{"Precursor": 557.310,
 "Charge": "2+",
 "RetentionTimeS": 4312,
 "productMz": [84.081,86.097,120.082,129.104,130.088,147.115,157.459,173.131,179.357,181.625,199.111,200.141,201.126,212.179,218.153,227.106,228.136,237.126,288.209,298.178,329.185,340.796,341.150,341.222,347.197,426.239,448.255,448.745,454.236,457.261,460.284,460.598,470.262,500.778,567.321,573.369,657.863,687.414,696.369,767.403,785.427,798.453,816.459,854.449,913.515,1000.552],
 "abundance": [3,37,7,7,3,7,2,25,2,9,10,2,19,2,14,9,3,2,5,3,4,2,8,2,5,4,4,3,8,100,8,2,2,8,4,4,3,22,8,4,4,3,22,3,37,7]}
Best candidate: ISPENLLEAK
Conf.: 99%
Lower-ranked matches: nothing close
Modified residues: none
Chemical formula: C49H84N12O17
Theoretical neutral mass: 1112.6077 Da
Order not fixed by the main ion series: none
Ions assigned:
immonium K-NH3 84.081
immonium L/I 86.097
y1-H2O 129.104
y1-NH3 130.088
y1 147.115
a2 173.131
PE-CO internal 199.111
y2-H2O 200.141
b2 201.126
y2 218.153
PE internal 227.106
NL internal 228.136
b3 298.178
y3-H2O 329.185
PEN internal 341.150
NLL internal 341.222
y3 347.197
y8-H2O^2+ 448.255
y8-NH3^2+ 448.745
PENL internal 454.236
y8^2+ 457.261
y4 460.284
y9^2+ 500.778
PENLL internal 567.321
y5 573.369
y6 687.414
PENLLE internal 696.369
y7-H2O 798.453
y7 816.459
y8 913.515
y9 1000.552

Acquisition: The specimen is from Arabidopsis thaliana. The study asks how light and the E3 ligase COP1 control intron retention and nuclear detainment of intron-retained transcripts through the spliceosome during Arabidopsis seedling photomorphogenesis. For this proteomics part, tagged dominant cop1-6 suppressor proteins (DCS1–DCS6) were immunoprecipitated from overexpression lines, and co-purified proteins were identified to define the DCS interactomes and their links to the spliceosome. Recorded for this sample: genotype: DCS1 overexpression (YFP tag); treatment: immunoprecipitation bait DCS1 (YFP tag). Protein cleavage by trypsin. How were the spectra acquired? On Orbitrap Fusion, using HCD.